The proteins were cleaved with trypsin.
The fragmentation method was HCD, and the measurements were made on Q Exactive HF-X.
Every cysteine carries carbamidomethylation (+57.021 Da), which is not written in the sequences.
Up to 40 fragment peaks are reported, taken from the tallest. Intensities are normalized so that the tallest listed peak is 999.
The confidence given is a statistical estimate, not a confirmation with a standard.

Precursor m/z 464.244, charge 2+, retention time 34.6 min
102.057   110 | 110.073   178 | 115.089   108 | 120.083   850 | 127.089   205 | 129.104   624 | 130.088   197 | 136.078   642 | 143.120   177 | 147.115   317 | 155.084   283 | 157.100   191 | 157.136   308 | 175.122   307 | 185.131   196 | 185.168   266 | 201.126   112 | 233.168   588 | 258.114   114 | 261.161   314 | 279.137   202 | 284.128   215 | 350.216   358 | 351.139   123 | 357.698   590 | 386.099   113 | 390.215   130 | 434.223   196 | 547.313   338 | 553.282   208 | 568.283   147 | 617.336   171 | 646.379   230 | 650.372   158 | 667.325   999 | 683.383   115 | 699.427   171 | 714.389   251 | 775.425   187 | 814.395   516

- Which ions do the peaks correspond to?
  175.122  y1 +R
390.215  y3 +SQ
553.282  y4 +Y
667.325  y5 +N
814.395  y6 +F
261.161  b2 +IF
233.168  a2
120.083  F immonium
136.078  Y immonium

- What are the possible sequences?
  * IFNYSQR, secure